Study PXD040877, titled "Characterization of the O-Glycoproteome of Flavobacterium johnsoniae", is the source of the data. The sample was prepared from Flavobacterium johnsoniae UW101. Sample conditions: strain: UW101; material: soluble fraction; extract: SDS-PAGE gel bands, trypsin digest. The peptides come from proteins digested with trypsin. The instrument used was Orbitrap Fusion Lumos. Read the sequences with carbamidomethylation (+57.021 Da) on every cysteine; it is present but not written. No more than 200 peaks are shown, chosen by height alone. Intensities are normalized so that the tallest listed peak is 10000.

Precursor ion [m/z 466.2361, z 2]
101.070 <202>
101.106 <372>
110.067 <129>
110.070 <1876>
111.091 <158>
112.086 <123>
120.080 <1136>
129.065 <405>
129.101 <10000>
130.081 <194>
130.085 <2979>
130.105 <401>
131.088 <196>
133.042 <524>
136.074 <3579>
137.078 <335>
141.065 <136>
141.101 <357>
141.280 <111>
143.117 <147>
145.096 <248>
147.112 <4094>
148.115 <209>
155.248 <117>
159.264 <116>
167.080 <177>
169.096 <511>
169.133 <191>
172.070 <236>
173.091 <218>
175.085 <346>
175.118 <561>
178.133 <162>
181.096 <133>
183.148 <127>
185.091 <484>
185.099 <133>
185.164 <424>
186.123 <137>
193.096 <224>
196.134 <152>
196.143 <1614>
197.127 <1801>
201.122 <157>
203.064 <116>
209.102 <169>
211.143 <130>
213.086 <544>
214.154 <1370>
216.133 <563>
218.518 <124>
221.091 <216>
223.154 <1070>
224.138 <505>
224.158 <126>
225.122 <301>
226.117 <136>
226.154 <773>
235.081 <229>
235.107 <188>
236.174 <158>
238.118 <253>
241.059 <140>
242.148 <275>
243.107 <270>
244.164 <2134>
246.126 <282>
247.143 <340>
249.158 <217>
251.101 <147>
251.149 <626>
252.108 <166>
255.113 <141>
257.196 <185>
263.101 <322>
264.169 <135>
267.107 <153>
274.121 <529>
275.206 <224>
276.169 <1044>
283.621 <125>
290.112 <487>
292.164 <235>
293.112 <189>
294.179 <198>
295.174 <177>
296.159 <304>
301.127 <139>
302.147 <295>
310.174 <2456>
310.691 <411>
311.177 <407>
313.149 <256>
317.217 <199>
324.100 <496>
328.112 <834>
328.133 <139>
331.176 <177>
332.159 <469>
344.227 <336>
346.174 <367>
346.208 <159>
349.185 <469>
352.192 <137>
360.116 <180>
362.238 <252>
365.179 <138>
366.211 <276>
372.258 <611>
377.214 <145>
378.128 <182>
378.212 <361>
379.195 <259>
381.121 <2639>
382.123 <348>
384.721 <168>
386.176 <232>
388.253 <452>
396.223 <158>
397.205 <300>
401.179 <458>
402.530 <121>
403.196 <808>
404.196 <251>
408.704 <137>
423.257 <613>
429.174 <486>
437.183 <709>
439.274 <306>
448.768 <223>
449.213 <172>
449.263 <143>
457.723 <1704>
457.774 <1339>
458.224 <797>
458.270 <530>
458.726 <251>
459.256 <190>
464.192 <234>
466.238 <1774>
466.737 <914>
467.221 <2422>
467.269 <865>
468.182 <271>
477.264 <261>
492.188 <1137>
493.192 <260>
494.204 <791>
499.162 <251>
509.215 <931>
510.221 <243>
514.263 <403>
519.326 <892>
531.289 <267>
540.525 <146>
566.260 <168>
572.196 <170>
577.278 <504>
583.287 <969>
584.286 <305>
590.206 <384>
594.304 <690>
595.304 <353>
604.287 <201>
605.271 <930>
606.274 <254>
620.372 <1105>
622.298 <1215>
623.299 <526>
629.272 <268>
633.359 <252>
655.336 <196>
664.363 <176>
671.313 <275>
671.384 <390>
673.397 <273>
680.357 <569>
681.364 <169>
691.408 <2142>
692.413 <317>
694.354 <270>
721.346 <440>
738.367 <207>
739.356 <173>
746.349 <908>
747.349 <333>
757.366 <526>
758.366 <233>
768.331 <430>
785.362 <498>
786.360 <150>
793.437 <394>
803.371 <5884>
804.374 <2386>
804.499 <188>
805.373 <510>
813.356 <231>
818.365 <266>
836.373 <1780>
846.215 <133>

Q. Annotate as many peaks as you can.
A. y1 +K = 147.11; y2 +Y = 310.17; y3 +L = 423.26; y4 +C = 583.29; y5 +Y = 746.35; y6 +G = 803.37; b2 +KG = 186.12; b3 +Y = 349.19; b4 +C = 509.22; b4 2+ = 255.11; b5 +L = 622.30; b6 +Y = 785.36; y1-H2O = 129.10; y1-NH3 = 130.09; y2-H2O = 292.16; y4-NH3 = 566.26; b2-NH3 = 169.10; b3-H2O = 331.18; b3-NH3 = 332.16; b4-NH3 = 492.19; b5-H2O = 604.29; b5-NH3 = 605.27; b6-NH3 = 768.33; a1 = 101.11; a5 = 594.30; a6 = 757.37; prec-NH3 2+ = 457.72; prec 2+ = 466.24; internal GYC = 381.12; internal YCL = 437.18; internal GYCL = 494.20; C(cam) immonium = 133.04; Y immonium = 136.07; y1-H2O isotope = 130.11; y1-NH3 isotope = 131.09; Y immonium isotope = 137.08; y1 isotope = 148.12; y2 isotope = 311.18; internal GYC isotope = 382.12; prec-NH3 2+ isotope = 458.22; prec-NH3 2+ 2nd isotope = 458.73; prec 2+ isotope = 466.74; b4-NH3 isotope = 493.19; b4 isotope = 510.22; y4 isotope = 584.29; a5 isotope = 595.30; b5-NH3 isotope = 606.27; b5 isotope = 623.30; y5 isotope = 747.35; a6 isotope = 758.37; b6 isotope = 786.36; y6 isotope = 804.37; y6 2nd isotope = 805.37

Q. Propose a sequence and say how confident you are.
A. KGYCLYK [99%]
Another precursor seems to contribute: HIYEAGIK [z=2] - b2 = 251.15; y3 = 317.22; y4 = 388.25; b6 = 671.31; y6 = 680.36; y7 = 793.44